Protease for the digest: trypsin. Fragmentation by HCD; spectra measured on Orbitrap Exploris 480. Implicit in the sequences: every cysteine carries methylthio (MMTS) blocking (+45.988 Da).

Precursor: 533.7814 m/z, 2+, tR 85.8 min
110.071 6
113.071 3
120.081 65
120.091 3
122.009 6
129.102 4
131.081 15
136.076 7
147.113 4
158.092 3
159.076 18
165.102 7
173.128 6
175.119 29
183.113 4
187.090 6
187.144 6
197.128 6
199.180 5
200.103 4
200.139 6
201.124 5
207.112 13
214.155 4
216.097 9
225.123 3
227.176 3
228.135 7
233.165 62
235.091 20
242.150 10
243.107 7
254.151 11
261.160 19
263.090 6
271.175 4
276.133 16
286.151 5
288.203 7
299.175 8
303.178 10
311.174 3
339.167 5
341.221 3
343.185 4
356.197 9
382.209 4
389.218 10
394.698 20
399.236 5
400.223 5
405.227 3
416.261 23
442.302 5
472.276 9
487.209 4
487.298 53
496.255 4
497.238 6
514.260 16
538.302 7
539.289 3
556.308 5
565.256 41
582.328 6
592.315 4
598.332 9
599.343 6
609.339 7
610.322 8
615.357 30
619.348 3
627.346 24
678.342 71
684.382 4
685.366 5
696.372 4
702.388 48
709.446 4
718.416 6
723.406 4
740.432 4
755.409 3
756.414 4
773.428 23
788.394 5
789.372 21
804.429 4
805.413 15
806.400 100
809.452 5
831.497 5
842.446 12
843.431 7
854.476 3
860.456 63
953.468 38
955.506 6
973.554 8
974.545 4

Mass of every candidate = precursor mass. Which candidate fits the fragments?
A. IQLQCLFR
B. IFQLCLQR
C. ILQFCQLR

B fits best. Totals of matched b and y ions: 3 for A, 9 for B and 6 for C.

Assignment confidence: near certain
What each peak is:
120.081	F immonium
158.092	y1-NH3
175.119	y1
233.165	a2
261.160	b2
286.151	y2-NH3
303.178	y2
389.218	b3
399.236	y3-NH3
416.261	y3
565.256	y4
678.342	y5
789.372	y6-NH3
806.400	y6
953.468	y7
Probably mixed in: ASLQNLLSASQAQLR, charge 3, m/z 533.97; its peaks: b2 159.076, y2 288.203, y4 487.298, b5 514.260, y5 615.357, b6 627.346, y6 702.388, b7 740.432, y7 773.428, y8 860.456